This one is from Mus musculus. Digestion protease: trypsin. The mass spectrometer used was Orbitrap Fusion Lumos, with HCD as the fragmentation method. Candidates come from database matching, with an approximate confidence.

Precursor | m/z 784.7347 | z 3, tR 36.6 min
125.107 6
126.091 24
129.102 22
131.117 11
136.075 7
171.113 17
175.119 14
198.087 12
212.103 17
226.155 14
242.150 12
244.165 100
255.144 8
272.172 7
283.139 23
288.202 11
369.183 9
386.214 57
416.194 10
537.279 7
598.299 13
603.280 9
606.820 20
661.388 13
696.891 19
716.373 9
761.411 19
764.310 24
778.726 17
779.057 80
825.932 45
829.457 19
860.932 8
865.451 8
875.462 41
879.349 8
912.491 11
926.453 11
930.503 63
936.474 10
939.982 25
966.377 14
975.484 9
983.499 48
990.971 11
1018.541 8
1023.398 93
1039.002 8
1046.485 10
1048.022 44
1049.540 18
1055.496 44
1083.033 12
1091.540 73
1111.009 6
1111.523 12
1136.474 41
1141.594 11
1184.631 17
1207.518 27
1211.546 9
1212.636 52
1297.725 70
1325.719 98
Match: (ac)-KSESEVEEAAAIIAQRPDNPR, 90%
Formula: C98H162N30O37 | Share of listed intensity explained: 36% | Cleavages seen: 12 of 20 | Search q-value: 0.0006 | From protein: Drebrin (Dbn1, Q9QXS6) | Measured neutral mass: 2351.182 Da
Peak identities: 171.11 (b1), 175.12 (y1), 255.14 (y2-NH3), 272.17 (y2), 386.21 (y3), 416.19 (b7^2+), 598.30 (y5), 696.89 (y13^2+), 761.41 (y14^2+), 778.73 (precursor-H2O^3+), 779.06 (precursor-NH3^3+), 825.93 (y15^2+), 875.46 (y16^2+), 939.98 (y17^2+), 975.48 (b18-NH3^2+), 983.50 (y18^2+), 1048.02 (y19^2+), 1049.54 (y9-NH3), 1083.03 (y20-NH3^2+), 1091.54 (y20^2+)